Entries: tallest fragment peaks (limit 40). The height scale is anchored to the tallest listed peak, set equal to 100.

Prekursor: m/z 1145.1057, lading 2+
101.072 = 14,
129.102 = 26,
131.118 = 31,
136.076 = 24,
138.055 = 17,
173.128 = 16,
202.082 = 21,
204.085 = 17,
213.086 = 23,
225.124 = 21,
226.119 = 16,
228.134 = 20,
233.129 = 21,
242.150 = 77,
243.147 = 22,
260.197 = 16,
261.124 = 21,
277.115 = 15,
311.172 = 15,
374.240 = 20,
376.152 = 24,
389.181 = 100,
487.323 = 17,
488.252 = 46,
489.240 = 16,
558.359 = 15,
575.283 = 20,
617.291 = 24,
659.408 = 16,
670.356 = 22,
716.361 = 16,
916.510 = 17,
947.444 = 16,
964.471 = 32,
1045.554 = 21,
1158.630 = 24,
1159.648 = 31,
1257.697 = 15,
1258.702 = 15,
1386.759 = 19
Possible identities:
  LQSSPDYLQVLEEQTALNKI (99%)
Modified residues: none | Molecular formula: C101H165N25O35 | Theoretical neutral mass: 2288.1900 Da | Precursor mass error: +3.0 ppm | Intensity explained: 41% | Cleavages seen: 10 of 19 | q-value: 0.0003
Ion assignments: 101.072 [imm. Q], 136.076 [imm. Y], 225.124 [b2-NH3], 242.150 [b2], 260.197 [y2], 311.172 [b3-H2O], 374.240 [y3], 376.152 [internal PDY], 487.323 [y4], 558.359 [y5], 617.291 [internal PDYLQ], 659.408 [y6], 716.361 [internal PDYLQV], 916.510 [y8], 1045.554 [y9], 1158.630 [y10], 1257.697 [y11], 1258.702 [y11 isotope]

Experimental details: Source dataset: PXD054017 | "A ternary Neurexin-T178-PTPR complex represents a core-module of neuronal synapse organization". The study's record names Mus musculus and Rattus norvegicus. Protein digestion was performed with trypsin.